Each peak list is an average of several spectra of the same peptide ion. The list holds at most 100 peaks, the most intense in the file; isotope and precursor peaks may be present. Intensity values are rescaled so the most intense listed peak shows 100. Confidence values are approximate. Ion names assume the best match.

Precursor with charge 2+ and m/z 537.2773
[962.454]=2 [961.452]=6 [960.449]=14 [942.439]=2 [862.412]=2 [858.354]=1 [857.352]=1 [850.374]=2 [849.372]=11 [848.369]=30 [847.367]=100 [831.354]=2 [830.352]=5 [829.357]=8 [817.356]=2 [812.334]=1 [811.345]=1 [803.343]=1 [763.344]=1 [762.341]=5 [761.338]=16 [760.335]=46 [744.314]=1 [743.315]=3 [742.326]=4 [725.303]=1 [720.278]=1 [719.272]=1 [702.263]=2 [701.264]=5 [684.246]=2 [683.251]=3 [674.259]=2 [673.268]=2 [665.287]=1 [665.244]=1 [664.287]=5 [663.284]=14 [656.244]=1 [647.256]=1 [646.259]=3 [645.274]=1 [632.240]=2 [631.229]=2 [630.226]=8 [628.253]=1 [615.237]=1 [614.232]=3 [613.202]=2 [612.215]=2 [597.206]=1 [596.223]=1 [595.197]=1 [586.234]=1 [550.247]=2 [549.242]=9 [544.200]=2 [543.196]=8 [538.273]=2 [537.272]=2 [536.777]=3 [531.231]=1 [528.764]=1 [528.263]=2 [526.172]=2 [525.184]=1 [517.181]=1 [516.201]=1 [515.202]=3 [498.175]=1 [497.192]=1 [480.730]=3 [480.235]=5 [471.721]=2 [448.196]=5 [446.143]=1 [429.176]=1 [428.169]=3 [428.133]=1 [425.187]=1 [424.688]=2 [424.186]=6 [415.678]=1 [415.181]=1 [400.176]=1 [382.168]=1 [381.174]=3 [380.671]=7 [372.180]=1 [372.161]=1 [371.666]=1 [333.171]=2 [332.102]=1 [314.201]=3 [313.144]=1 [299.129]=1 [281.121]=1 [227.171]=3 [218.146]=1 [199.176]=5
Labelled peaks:
- 218.146: y2
- 333.171: y3
- 448.196: y4
- 549.242: y5
- 663.284: y6
- 760.335: y7
- 380.671: y7++
- 847.367: y8
- 424.186: y8++
- 960.449: y9
- 480.730: y9++
- 227.171: b2
- 314.201: b3
- 531.231: y5-H2O
- 645.274: y6-H2O
- 646.259: y6-NH3
- 742.326: y7-H2O
- 743.315: y7-NH3
- 371.666: y7-H2O++
- 372.161: y7-NH3++
- 829.357: y8-H2O
- 415.181: y8-H2O++
- 942.439: y9-H2O
- 471.721: y9-H2O++
- 199.176: a2
- 528.263: p-H2O++
- 537.272: p++
- 281.121: internal SPN-H2O
- 299.129: internal SPN
- 313.144: internal PNT
- 332.102: internal TDD
- 400.176: internal SPNT
- 428.169: internal PNTD
- 446.143: internal NTDD
- 543.196: internal PNTDD
- 614.232: internal PNTDDA
- 381.174: y7++ iso1
- 424.688: y8++ iso1
- 425.187: y8++ iso2
- 429.176: internal PNTD iso1
- 528.764: p-H2O++ iso1
- 544.200: internal PNTDD iso1
- 550.247: y5 iso1
- 615.237: internal PNTDDA iso1
- 647.256: y6-NH3 iso1
- 664.287: y6 iso1
- 665.287: y6 iso2
- 744.314: y7-NH3 iso1
- 761.338: y7 iso1
- 762.341: y7 iso2
- 763.344: y7 iso3
- 830.352: y8-H2O iso1
- 831.354: y8-H2O iso2
- 848.369: y8 iso1
- 849.372: y8 iso2
- 850.374: y8 iso3
- 961.452: y9 iso1
- 962.454: y9 iso2
First choice: IISPNTDDAK
Probability: 99%
Mods: none
Elemental formula: C45H76N12O18
Bond coverage: 8 of 9

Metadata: Sample: Zea mays. Fragmentation type: CID.